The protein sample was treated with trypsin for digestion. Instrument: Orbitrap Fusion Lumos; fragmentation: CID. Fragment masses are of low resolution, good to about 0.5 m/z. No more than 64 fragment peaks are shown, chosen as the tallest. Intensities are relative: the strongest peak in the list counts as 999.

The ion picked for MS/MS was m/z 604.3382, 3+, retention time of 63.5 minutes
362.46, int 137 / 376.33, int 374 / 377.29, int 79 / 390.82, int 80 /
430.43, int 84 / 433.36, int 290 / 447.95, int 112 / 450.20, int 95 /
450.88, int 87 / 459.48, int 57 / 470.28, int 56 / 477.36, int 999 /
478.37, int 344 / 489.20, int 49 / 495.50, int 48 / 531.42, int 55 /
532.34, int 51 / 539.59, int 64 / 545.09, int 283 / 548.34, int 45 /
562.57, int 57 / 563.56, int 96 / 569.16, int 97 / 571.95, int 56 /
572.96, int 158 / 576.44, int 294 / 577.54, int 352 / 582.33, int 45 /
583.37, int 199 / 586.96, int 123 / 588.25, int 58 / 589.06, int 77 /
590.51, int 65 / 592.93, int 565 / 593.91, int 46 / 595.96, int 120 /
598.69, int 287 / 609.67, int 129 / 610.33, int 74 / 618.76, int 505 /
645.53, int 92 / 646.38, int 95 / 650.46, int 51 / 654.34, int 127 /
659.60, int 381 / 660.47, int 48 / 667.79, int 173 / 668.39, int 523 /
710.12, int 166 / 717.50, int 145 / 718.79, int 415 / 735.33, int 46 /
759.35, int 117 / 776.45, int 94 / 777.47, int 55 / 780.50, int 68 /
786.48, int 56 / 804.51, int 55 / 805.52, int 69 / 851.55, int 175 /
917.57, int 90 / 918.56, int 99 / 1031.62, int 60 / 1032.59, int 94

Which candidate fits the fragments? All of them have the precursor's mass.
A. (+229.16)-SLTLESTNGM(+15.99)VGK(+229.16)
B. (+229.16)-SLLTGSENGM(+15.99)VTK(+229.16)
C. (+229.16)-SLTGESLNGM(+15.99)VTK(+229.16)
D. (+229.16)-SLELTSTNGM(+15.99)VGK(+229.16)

(+229.16)-SLTGESLNGM(+15.99)VTK(+229.16), candidate C.

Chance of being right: 0.99
Labelled peaks:
y1	376.33
y2	477.36
y3	576.44
y4^2+	362.46
y5	780.50
y5^2+	390.82
y6^2+	447.95
b2	430.43
b3	531.42
b4	588.25
b5	717.50
b6	804.51
b7	917.57
b8	1031.62
b9^2+	545.09
b10^2+	618.76
b11^2+	667.79
b12^2+	718.79
b6-H2O	786.48
parent-H2O^3+	598.69
y1 isotope	377.29
y2 isotope	478.37